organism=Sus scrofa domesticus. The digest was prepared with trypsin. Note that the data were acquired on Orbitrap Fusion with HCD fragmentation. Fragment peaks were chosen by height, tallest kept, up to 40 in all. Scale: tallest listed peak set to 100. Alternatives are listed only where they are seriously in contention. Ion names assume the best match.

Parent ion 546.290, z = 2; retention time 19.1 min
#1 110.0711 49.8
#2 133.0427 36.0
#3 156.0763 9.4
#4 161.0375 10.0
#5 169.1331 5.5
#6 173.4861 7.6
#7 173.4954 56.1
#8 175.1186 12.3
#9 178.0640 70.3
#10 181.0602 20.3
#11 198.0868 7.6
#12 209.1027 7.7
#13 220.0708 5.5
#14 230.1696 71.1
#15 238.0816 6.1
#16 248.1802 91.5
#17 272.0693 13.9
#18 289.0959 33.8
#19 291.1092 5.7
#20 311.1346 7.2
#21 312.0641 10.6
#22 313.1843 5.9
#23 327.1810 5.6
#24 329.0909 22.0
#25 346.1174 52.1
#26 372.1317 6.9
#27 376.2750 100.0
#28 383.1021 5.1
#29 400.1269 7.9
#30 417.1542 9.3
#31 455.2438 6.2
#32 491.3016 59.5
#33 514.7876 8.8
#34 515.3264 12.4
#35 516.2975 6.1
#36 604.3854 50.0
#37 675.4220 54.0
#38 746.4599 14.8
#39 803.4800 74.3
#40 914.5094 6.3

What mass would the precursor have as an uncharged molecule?
Neutral mass = 2 × (m/z − 1.00728) = 1090.565 Da.

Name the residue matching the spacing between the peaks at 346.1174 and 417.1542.
The peaks are 71.0368 apart, matching alanine (A) with residue mass 71.0371.

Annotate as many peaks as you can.
y1: 376.2750
y6: 803.4800
cleaved tag: 230.1696
y2: 491.3016
y4: 675.4220
b3: 346.1174
y3: 604.3854
a1: 133.0427
b2: 289.0959
b3-NH3: 329.0909
y5: 746.4599
b2-NH3: 272.0693
b4: 417.1542
b4-NH3: 400.1269
y7-NH3: 914.5094
internal-GAAL: 313.1843

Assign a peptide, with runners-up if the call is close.
C[+57.0215]QGAALDK[+229.1629]
Confidence in the match: 99%
Close rivals: nothing close

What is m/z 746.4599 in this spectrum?
Identity of m/z 746.4599: y5 - the last 5 residues (AALDK), charge 1+.

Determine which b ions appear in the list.
b2, b3 and b4.